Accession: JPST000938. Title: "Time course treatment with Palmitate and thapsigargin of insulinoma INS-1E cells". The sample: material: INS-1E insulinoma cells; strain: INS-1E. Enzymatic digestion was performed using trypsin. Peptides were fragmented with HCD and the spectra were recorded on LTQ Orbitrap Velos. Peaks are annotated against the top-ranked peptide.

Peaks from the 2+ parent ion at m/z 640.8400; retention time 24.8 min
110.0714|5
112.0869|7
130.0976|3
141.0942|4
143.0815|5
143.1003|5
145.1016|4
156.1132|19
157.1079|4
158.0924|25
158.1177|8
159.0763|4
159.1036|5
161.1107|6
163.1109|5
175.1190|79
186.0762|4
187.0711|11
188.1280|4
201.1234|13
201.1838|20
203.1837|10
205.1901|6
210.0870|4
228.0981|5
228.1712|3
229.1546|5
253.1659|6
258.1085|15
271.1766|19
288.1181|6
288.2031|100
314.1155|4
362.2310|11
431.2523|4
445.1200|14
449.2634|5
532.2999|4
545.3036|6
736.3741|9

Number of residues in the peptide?
Length: 10 residues.

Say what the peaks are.
175.1190 [y1+ +R], 288.2031 [y2+ +L], 545.3036 [y5+ +AAD], 362.2310 [b1+ +(+304.21)-G], 449.2634 [b2+ +S], 736.3741 [b5+ +TAD], 157.1079 [y1-H2O+], 158.0924 [y1-NH3+], 271.1766 [y2-NH3+], 431.2523 [b2-H2O+], 532.2999 [b3-H2O+], 143.0815 [internal AA], 159.0763 [internal AD-CO], 187.0711 [internal AD], 258.1085 [internal ADA], 288.1181 [internal TAD], 112.0869 [R-NH3 immonium]

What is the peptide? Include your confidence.
(+304.21)-GSTADAADLR, 99%

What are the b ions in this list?
b1, b2 and b5.

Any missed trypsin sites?
None were missed.

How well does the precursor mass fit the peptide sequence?
The calculated m/z comes out at 640.8410, for an error of -1.6 ppm.

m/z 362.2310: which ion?
m/z 362.2310 is b1+: the first residue (G), charge 1+.